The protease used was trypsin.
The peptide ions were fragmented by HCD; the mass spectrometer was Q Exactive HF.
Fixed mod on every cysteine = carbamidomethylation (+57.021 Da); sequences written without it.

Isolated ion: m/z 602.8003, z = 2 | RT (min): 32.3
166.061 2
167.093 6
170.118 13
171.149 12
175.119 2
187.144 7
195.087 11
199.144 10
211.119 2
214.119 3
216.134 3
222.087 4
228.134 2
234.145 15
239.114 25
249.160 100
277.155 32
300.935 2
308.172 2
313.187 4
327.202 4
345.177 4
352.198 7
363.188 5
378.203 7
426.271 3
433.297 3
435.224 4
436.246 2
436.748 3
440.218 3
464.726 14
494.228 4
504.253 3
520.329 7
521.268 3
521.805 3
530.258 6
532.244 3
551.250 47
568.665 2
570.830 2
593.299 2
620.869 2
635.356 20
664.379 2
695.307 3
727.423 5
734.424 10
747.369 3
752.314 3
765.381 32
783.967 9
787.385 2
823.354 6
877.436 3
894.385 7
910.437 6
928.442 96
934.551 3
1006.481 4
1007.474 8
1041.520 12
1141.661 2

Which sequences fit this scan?
1) YLYK(+86.04)GMESK, 90%

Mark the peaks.
a2 = 249.160 | y7 = 928.442 | y5 = 551.250 | b2 = 277.155 | y6 = 765.381 | y2 = 234.145 | y7^2 = 464.726 | y8 = 1041.520 | internal YK(+86.04) = 378.203 | y7-H2O = 910.437 | y3 = 363.188 | y3-H2O = 345.177 | internal YK(+86.04)G = 435.224 | y4 = 494.228 | internal K(+86.04)GME = 532.244 | y6-H2O = 747.369 | b3 = 440.218 | y8^2 = 521.268 | y2-H2O = 216.134

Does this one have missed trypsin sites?
No missed cleavages.

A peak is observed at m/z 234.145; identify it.
That's y2 at m/z 234.145, in other words the last 2 residues (SK), charge 1+.